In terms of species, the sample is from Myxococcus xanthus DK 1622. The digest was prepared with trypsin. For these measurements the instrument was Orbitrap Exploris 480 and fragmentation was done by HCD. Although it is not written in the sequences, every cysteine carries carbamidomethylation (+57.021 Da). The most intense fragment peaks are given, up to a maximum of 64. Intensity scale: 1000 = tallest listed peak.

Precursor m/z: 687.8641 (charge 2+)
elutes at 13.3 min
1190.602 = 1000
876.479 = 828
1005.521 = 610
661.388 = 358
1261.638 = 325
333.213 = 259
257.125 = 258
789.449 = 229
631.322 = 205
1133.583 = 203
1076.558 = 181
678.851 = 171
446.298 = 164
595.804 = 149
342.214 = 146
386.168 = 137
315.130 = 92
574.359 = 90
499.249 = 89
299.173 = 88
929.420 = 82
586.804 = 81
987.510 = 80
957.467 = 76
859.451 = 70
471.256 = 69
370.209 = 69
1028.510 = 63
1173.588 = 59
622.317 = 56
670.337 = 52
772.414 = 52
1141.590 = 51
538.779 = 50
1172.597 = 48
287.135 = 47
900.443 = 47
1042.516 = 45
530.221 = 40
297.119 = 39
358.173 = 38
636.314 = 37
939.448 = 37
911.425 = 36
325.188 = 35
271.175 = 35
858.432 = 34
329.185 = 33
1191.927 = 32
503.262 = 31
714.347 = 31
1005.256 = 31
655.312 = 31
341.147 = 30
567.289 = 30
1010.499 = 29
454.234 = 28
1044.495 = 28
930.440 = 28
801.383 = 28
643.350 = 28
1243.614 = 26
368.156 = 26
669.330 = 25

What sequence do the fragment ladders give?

With a charge of 2+, the precursor at m/z 687.8641 amounts to 1373.714 Da as a neutral molecule.

y ladder, starting at 19.018 for water plus a proton, read from the C-terminus:
y? 333.213: +314.195 = an unresolved gap
y? 446.298: +113.085 = L/I
y? 574.359: +128.061 = Q
y? 661.388: +87.029 = S
y? 789.449: +128.061 = Q
y? 876.479: +87.030 = S
y? 1005.521: +129.042 = E
y? 1076.558: +71.037 = A
y? 1133.583: +57.025 = G
y? 1190.602: +57.019 = G
y? 1261.638: +71.036 = A
The gap from the last y ion to the whole peptide (MH+) is 113.08, which corresponds to L/I

For the b series, read from the N-terminus and start from a proton (1.007):
b? 299.173: +298.166 = an unresolved gap
b? 370.209: +71.036 = A
b? 499.249: +129.040 = E
b? 714.347: +215.098 = tentatively N + T, or Q + S, order unknown
b? 801.383: +87.036 = S
b? 1042.516: +241.133 = tentatively L/I + Q, order unknown
b? 1141.590: +99.074 = V
Delta (MH+ - H2O - last b): 215.12 = tentatively K + S, order unknown

From these steps alone: LAGGAESQSQLV{215.12}. Read L as L or I.

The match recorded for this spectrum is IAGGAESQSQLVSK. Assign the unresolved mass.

- SK: calculated 215.127, observed 215.12
The whole peptide comes to 1373.715 Da, against 1373.714 measured.

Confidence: 99%
Peak annotations: 333.213: y3+, 446.298: y4+, 574.359: y5+, 661.388: y6+, 789.449: y7+, 876.479: y8+, 1005.521: y9+, 503.262: y9++, 1076.558: y10+, 538.779: y10++, 1133.583: y11+, 567.289: y11++, 1190.602: y12+, 595.804: y12++, 1261.638: y13+, 631.322: y13++, 299.173: b4+, 370.209: b5+, 499.249: b6+, 714.347: b8+, 801.383: b9+, 929.420: b10+, 1042.516: b11+, 1141.590: b12+, 772.414: y7-NH3+, 859.451: y8-NH3+, 987.510: y9-H2O+, 1172.597: y12-H2O+, 1173.588: y12-NH3+, 586.804: y12-H2O++, 1243.614: y13-H2O+, 622.317: y13-H2O++, 911.425: b10-H2O+, 271.175: a4+, 342.214: a5+, 471.256: a6+, 678.851: p-H2O++, 257.125: AGGA internal, 315.130: GGAE internal